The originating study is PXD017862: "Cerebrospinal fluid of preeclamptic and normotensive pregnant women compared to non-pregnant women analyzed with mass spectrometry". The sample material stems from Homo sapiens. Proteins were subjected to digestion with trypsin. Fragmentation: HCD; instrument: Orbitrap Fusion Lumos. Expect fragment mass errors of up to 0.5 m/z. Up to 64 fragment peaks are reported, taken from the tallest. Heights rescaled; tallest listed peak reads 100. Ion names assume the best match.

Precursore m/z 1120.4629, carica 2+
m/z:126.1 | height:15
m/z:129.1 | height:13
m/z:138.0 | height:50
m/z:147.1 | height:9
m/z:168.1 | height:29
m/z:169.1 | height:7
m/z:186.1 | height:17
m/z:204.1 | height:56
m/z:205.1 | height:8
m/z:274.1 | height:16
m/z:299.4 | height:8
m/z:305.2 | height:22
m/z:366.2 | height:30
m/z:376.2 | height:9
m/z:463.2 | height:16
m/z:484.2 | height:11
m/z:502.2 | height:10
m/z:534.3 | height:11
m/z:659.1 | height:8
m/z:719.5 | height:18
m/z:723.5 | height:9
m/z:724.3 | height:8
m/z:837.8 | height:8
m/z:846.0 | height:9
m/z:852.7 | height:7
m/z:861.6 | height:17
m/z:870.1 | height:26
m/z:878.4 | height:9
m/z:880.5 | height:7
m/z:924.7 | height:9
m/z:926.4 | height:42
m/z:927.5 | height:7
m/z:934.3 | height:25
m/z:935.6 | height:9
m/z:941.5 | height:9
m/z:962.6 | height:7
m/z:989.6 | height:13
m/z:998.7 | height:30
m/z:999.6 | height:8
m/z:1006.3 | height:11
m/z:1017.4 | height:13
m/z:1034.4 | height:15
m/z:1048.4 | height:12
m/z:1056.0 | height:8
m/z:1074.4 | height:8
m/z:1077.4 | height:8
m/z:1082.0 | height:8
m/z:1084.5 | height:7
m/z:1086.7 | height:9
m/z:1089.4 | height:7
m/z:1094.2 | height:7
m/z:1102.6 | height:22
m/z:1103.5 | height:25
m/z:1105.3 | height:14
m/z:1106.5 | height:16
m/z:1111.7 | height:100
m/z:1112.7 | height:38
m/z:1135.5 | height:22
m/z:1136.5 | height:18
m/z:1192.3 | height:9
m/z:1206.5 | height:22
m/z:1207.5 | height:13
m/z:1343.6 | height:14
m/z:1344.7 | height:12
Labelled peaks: y1 +K 147.1, y3 +SA 305.2, y4 +A 376.2, y5 +S 463.2, y6 +A 534.3, y11 1048.4, y12 +S 1135.5, y13 +A 1206.5, y14 +H 1343.6, y17++ +YEC 870.1, y20++ +AGE 998.7, y21++ +D 1056.0, b5 502.2, b9 1034.4, b10 +A 1105.3, b11 +S 1192.3, y1-H2O 129.1, y20-H2O++ 989.6, b5-H2O 484.2, a9 1006.3, a10 1077.4, precursor-H2O++ 1111.7, y12 isotope 1136.5, y13 isotope 1207.5, y14 isotope 1344.7
Best hit: EDAGEYECHASNSQGQASASAK, very strong, 99%
Formula: C88H134N28O39S
Calculated monoisotopic mass: 2238.9084 Da
Error: +1.3 ppm
Share of listed intensity explained: 42%
Bonds covered: 12 of 21
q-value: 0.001
Protein: Insulin-like growth factor-binding protein 7 (IGFBP7, Q16270)
Protein's organism: Homo sapiens
Measured neutral mass: 2238.911 Da
Stretches of unproven order: A3-E5, Y6-C8, N12-Q16, S20-A21